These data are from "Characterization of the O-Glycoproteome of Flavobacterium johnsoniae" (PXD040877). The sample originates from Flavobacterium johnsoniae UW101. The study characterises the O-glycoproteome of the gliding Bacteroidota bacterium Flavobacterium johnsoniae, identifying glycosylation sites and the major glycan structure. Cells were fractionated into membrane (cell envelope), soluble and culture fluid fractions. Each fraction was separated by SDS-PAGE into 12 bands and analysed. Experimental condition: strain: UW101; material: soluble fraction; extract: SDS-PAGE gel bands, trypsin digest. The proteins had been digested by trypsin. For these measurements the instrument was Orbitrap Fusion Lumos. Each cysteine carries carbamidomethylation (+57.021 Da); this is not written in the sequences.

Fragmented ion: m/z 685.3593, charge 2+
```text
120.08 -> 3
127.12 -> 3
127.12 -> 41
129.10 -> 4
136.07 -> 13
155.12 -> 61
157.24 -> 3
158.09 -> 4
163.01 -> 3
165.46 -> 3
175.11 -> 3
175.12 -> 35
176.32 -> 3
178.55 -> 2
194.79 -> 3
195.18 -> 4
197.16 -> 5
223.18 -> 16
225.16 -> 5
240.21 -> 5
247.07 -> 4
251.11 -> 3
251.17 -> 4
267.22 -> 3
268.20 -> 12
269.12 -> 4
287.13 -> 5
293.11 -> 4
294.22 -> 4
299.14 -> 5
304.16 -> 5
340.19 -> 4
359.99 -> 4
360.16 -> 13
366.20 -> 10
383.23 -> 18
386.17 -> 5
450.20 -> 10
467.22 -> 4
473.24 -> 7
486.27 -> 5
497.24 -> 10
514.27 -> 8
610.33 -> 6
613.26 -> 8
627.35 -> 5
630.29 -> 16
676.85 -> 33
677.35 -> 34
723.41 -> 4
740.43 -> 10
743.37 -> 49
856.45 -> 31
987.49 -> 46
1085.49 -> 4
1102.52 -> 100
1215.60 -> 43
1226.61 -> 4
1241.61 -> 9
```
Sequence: [+26.0157]-KLDMIIYYER
Posterior probability: 0.90
PTMs: an acetaldehyde adduct on the N-terminus
Error: -5.2 ppm
Backbone bonds with an ion: 9 of 9
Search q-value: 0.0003
Source protein: DNA-directed RNA polymerase subunit beta' (rpoC, A5FIJ4)
Protein's organism: Flavobacterium johnsoniae
Fragment matches: 1102.52 y(8); 155.12 b(1); 743.37 y(5); 987.49 y(7); 1215.60 y(9); 127.12 a(1); 175.12 y(1); 677.35 p-NH3++ iso1; 676.85 p-NH3++; 856.45 y(6); 383.23 b(3); 630.29 y(4); 360.16 internal LDM; 136.07 immonium Y; 268.20 b(2); 366.20 b(3)-NH3; 740.43 b(6); 450.20 y(3)-NH3; 497.24 b(4)-NH3; 613.26 y(4)-NH3; 514.27 b(4); 473.24 internal LDMI; 610.33 b(5)-NH3; 287.13 y(2)-NH3; 486.27 a(4); 240.21 a(2); 627.35 b(5); 304.16 y(2); 293.11 internal YE; 467.22 y(3); 158.09 y(1)-NH3; 251.17 b(2)-NH3; 1085.49 y(8)-NH3; 247.07 internal DM; 723.41 b(6)-NH3